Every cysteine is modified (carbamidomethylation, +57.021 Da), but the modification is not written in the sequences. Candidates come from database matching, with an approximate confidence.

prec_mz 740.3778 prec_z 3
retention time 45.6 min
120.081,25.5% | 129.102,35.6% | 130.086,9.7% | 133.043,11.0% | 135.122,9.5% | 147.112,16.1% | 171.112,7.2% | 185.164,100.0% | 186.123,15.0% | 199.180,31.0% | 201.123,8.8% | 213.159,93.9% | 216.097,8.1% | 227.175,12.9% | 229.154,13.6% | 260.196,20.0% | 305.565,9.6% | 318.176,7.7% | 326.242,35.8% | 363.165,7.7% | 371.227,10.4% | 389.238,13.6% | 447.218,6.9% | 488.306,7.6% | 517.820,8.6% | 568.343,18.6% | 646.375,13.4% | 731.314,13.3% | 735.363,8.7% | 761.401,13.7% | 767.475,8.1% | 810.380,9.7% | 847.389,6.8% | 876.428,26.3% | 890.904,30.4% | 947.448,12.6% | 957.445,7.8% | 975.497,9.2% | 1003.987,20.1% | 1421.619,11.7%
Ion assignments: 147.112: y1, 260.196: y2, 389.238: y3, 488.306: y4, 646.375: y6, 761.401: y7, 876.428: y8, 975.497: y9, 1421.619: y13, 847.389: y16^2, 890.904: y17^2, 947.448: y18^2, 1003.987: y19^2, 213.159: b2, 326.242: b3, 129.102: y1-18, 130.086: y1-17, 371.227: y3-18, 185.164: a2, 171.112: internal AV, 186.123: internal GK, 199.180: internal LI-28, 201.123: internal IS, 227.175: internal LI
Possible peptides:
* LVLISSGKSDDEVDDSAVELK, firm, 99%
Monoisotopic mass: 2218.1216 Da
Mass error: -4.5 ppm
Explained intensity: 76%
Bonds covered: 13 of 20
Measured neutral mass: 2218.112 Da
Peptide ends: one end was not made by the enzyme
Order not shown by the fragments: L1-V2, S6-K8, S9-E12, S16-A17

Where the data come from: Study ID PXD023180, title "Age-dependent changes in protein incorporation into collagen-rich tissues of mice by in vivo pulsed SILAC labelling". Sample species: Mus musculus. Experimental condition: treatment: pulsed SILAC heavy lysine diet. Digest: trypsin. Method used for fragmentation: HCD.